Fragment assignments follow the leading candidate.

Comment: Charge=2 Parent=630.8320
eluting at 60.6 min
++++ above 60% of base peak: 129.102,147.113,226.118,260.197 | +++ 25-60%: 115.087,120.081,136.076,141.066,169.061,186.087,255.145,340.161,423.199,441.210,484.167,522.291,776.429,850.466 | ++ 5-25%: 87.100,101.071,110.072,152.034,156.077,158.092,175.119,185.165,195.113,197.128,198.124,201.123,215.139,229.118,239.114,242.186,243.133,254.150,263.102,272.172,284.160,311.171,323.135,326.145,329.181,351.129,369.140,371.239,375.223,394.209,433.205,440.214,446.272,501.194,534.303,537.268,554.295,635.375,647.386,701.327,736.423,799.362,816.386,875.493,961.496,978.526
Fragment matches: 147.113 (y1 +K) | 260.197 (y2 +I) | 375.223 (y3 +D) | 522.291 (y4 +F) | 635.375 (y5 +I) | 736.423 (y6 +T) | 850.466 (y7 +N) | 978.526 (y8 +Q) | 186.087 (b2 +AN) | 129.102 (y1-H2O) | 242.186 (y2-H2O) | 961.496 (y8-NH3) | 169.061 (b2-NH3) | 158.092 (a2) | 255.145 (a3) | 311.171 (internal NTI-H2O) | 329.181 (internal NTI) | 340.161 (internal NPQ) | 441.210 (internal PQNT) | 554.295 (internal PQNTI) | 101.071 (imm. Q) | 120.081 (imm. F)
Match: ANPQNTIFDIK 0.99
Molecular formula: C56H89N15O18
Matched intensity: 47%
Bonds covered: 9 of 10
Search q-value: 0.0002
Species: Saccharomyces cerevisiae
Specificity: one end was not made by the enzyme

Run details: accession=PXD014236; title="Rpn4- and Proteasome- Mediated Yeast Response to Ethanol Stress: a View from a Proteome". The sample material stems from Saccharomyces cerevisiae. Protein digestion was performed with trypsin. Acquisition was done on Q Exactive HF.